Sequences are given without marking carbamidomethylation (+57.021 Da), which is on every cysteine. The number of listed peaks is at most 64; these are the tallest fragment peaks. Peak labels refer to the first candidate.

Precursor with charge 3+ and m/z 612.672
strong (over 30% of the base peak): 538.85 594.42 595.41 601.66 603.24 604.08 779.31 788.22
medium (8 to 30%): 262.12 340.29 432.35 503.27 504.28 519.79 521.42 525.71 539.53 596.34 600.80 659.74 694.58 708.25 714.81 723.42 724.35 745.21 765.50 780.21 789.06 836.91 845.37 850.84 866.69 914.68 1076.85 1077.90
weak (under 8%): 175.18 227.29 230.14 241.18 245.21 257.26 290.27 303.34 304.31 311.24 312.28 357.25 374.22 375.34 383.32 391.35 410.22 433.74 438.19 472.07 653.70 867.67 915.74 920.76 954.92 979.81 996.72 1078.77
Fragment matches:
y1: 175.18
y2: 303.34
y4^2+: 290.27
y5: 694.58
y6: 765.50
y6^2+: 383.32
y7: 866.69
y7^2+: 433.74
y9: 1076.85
y9^2+: 538.85
y10^2+: 603.24
y11^2+: 659.74
y12^2+: 723.42
y13^2+: 788.22
y13^3+: 525.71
y14^2+: 845.37
b2: 262.12
b3: 391.35
b2-NH3: 245.21
y7 isotope: 867.67
y9 isotope: 1077.90
Match: FNEQLKPLTADYLKR (confidence 99%)
Formula: C84H134N22O24
Cleavages seen: 12 of 14
Source protein: Uncharacterized protein (NWMN_2045, A0A0H3K9S4)
Species: Staphylococcus aureus

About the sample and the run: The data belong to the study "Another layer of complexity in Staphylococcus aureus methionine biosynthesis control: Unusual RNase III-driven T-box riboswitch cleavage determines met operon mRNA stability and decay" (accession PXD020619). The analysed material came from Staphylococcus aureus subsp. aureus str. Newman. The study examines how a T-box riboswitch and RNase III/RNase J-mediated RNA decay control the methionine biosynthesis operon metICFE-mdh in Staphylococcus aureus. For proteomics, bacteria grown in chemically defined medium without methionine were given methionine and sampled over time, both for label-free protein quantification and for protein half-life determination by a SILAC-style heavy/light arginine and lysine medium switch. Experimental condition: strain: Newman; material: cells; medium: chemically defined medium without methionine; treatment: methionine addition after methionine deprivation; dose: 10 mM methionine. Proteins were proteolysed with trypsin. Expect fragment mass errors of up to 0.5 m/z.